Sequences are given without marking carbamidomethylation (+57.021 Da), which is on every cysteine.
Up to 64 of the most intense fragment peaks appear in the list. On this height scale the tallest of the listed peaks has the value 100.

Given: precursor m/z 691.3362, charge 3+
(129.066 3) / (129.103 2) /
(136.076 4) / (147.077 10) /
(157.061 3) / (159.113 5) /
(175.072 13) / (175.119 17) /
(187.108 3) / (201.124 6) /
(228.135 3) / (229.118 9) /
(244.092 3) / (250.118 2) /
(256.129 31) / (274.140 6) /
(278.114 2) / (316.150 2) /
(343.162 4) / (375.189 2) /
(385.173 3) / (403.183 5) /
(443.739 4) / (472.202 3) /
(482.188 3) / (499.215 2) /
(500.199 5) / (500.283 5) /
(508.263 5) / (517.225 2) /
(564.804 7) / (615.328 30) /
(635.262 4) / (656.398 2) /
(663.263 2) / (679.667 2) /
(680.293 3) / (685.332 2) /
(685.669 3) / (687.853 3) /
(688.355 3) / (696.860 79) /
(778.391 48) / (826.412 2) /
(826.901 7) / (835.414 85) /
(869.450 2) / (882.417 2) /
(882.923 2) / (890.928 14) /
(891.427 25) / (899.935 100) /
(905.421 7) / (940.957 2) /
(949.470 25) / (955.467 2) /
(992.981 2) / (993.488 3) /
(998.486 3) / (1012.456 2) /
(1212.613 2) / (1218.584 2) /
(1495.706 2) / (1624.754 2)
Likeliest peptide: SSVENYYTLETERPLDR
Match probability: 0.99
Molecular formula: C89H138N24O33 | Calculated mass: 2070.9858 Da | Mass error: +0.5 ppm | Bond coverage: 12 of 16 | Precursor neutral mass: 2070.987 Da | Order not fixed by the main ion series: T11-R13, P14-D16
Annotation:
y14++	899.935
y13++	835.414
y11++	696.860
y12++	778.391
b3-H2O	256.129
y10++	615.328
y14-NH3++	891.427
y15++	949.470
y1	175.119
y14-H2O++	890.928
b2	175.072
a2	147.077
VE internal	229.118
y13-NH3++	826.901
y9++	564.804
VE-CO internal	201.124
b3	274.140
SV-CO internal	159.113
b5-NH3	500.199
b4	403.183
y4	500.283
y8++	508.263
y7++	443.739
imm. Y	136.076
VEN internal	343.162
y8-NH3	998.486
p-H2O+++ isotope	685.669
EN internal	244.092
y16++ isotope	993.488
b6	680.293
b4-H2O	385.173
y11-H2O++ isotope	688.355
y11-H2O++	687.853
SV internal	187.108
b2-H2O	157.061
y15-NH3++	940.957
NY-CO internal	250.118
y16++	992.981
b15-H2O++	882.923
y10-NH3	1212.613
a4	375.189
b5	517.225
p-H2O+++	685.332
y7-NH3	869.450
y13-H2O++	826.412
b6-NH3	663.263
SVE internal	316.150
NY internal	278.114
b5-H2O	499.215

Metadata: The sample: run type: standard. Which fragmentation method? HCD. Sample: chemically synthesised peptides.